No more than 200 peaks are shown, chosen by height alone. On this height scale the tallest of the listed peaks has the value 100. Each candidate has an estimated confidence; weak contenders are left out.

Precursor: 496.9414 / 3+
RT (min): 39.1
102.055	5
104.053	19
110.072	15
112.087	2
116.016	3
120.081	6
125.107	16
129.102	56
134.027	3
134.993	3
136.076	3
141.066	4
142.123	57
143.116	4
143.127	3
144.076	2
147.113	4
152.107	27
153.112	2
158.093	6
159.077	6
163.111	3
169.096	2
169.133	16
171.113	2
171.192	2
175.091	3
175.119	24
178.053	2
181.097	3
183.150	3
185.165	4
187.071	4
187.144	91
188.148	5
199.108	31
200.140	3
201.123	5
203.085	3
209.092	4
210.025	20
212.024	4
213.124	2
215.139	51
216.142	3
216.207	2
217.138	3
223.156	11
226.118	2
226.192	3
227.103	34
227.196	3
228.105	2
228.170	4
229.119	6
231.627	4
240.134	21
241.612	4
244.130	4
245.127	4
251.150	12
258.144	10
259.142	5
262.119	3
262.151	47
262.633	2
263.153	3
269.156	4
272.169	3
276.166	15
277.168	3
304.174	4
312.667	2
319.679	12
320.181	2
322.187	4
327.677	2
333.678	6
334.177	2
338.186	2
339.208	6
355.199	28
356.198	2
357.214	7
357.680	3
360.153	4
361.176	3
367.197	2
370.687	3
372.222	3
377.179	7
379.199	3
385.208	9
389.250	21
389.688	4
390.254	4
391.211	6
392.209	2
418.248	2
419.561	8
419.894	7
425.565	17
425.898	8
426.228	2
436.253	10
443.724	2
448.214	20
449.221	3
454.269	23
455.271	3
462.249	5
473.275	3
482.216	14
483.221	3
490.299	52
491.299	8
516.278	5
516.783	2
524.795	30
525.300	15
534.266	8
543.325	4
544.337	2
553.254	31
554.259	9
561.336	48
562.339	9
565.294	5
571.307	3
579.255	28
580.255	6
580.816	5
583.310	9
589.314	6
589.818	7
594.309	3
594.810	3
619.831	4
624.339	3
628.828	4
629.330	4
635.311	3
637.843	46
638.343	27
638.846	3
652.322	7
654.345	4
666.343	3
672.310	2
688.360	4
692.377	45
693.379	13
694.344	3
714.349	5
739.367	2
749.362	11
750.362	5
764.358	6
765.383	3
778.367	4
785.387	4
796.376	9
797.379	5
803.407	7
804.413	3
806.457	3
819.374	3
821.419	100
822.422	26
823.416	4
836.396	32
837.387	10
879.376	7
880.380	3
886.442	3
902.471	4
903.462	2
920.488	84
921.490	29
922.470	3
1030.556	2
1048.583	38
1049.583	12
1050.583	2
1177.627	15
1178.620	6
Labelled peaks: 175.119: y1, 276.166: y2, 389.250: y3, 490.299: y4, 561.336: y5, 692.377: y6, 821.419: y7, 920.488: y8, 1048.583: y9, 524.795: y9++, 1177.627: y10, 589.314: y10++, 637.843: y11++, 425.565: y11+++, 688.360: y12++, 215.139: b2, 158.093: y1-NH3, 259.142: y2-NH3, 372.222: y3-NH3, 473.275: y4-NH3, 543.325: y5-H2O, 272.169: y5-H2O++, 803.407: y7-H2O, 902.471: y8-H2O, 903.462: y8-NH3, 516.278: y9-NH3++, 187.144: a2, 171.113: TP-CO internal, 175.091: MA-CO internal, 181.097: TP-H2O internal, 199.108: TP internal, 201.123: VE-CO internal, 203.085: MA internal, 209.092: PE-H2O internal, 227.103: PE internal, 228.170: KV internal, 229.119: VE internal, 240.134: EK-H2O internal, 258.144: EK internal, 355.199: PEK internal, 357.214: EKV internal, 454.269: PEKV internal, 583.310: PEKVE internal, 714.349: PEKVEM internal, 102.055: immonium E, 104.053: immonium M, 112.087: immonium R-NH3, 188.148: a2 iso1, 216.142: b2 iso1, 228.105: PE internal iso1, 277.168: y2 iso1, 390.254: y3 iso1, 425.898: y11+++ iso1, 455.271: PEKV internal iso1, 491.299: y4 iso1, 516.783: y9-NH3++ iso1, 525.300: y9++ iso1, 562.339: y5 iso1, 589.818: y10++ iso1, 638.343: y11++ iso1, 638.846: y11++ iso2, 693.379: y6 iso1, 804.413: y7-H2O iso1, 822.422: y7 iso1, 921.490: y8 iso1, 1049.583: y9 iso1, 1050.583: y9 iso2
Peptide: LTPEKVEMATLTR 99%
Elemental formula: C64H113N17O21S
Monoisotopic mass: 1487.8018 Da
Precursor mass error: +0.4 ppm
Intensity explained: 58%
Bonds covered: 12 of 12
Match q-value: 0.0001
Measured neutral mass: 1487.802 Da
Residues whose order the peaks leave open: none
Further peaks fit a co-eluting peptide: HIAC[Carbamidomethyl]AVSGLMADSR/3 at m/z 496.58, with 251.150: b2, 262.151: y2, 322.187: b3, 377.179: y3, 448.214: y4, 482.216: b4, 553.254: b5, 579.255: y5, 652.322: b6, 749.362: y7, 796.376: b8, 836.396: y8

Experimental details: The digesting enzyme was trypsin. Run on Q Exactive, fragmented with HCD.